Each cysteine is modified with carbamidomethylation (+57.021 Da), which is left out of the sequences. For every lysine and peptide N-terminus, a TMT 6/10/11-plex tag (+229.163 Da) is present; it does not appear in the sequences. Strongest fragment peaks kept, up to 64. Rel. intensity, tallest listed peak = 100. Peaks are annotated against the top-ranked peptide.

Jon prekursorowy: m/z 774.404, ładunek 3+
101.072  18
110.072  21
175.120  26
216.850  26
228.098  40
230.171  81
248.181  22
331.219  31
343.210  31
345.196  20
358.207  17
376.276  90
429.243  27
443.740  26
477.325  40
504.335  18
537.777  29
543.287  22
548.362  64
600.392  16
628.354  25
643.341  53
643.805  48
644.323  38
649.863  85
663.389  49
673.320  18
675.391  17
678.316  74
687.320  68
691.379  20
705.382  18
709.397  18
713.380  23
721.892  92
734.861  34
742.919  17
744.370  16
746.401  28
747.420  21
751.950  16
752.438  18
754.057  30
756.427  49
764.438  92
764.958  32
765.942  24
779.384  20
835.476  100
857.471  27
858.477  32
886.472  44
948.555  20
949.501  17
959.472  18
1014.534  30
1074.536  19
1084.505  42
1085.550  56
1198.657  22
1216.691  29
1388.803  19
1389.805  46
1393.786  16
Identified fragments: 376.276: y1; 477.325: y2; 548.362: y3; 663.389: y4; 764.438: y5; 835.476: y6; 948.555: y7; 643.341: b3; 756.427: b4; 857.471: b5; 429.243: b5^2; 1074.536: b7; 643.805: b9^2; 687.320: b10^2; 779.384: b12^2; 747.420: y5-NH3; 678.316: b10-H2O^2; 734.861: b11-H2O^2; 331.219: a1; 110.072: Imm-H; 230.171: intact tag
Rank 1: EFHITCGPDSLATDATK (0.99)
PTMs: only the fixed ones
Elemental formula: C95[13C]8H163N23[15N]2O33S
Share of listed intensity explained: 46%
Backbone bonds with an ion: 12 of 16
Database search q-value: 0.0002
Organism: Rattus norvegicus
Precursor neutral mass: 2320.190 Da

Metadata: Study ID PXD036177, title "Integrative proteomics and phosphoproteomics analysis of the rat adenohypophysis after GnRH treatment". Taxon: Rattus norvegicus. Recorded for this sample: material: adenohypophysis; multiplexed conditions: negative control and GnRH (gonadorelin) treated. Enzyme: trypsin. Run on Q Exactive HF, fragmented with HCD.